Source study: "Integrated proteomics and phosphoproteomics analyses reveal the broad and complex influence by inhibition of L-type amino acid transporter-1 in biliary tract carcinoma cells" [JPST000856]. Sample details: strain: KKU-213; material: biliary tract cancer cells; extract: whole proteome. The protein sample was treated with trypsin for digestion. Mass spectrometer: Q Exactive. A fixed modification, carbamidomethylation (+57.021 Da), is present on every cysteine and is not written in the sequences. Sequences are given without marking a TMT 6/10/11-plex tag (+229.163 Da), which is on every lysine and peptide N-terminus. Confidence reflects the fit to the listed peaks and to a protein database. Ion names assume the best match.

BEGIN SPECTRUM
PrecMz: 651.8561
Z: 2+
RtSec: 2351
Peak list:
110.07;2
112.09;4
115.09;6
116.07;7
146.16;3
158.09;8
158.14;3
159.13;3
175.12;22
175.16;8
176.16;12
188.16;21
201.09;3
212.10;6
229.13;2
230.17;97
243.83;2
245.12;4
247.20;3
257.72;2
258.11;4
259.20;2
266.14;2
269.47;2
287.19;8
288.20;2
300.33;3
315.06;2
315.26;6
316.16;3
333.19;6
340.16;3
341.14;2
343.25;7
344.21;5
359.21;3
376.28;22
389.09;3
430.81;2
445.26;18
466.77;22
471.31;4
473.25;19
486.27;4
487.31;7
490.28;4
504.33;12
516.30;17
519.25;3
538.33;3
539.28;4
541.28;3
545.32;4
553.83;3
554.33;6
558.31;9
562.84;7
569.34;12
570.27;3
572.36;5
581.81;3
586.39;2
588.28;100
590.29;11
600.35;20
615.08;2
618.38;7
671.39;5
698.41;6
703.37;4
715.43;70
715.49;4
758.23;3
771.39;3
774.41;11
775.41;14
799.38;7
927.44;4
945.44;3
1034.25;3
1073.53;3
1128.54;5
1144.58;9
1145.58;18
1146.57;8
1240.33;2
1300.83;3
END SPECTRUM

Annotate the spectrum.
m/z 376.28: y1
m/z 504.33: y2
m/z 618.38: y3
m/z 715.43: y4
m/z 287.19: b1
m/z 344.21: b2
m/z 473.25: b3
m/z 588.28: b4
m/z 799.38: b6
m/z 927.44: b7
m/z 487.31: y2-NH3
m/z 698.41: y4-NH3
m/z 570.27: b4-H2O
m/z 259.20: a1
m/z 445.26: a3
m/z 340.16: PNQ internal
m/z 230.17: cleaved tag

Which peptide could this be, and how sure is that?
GGEDPNQK (confidence 99%)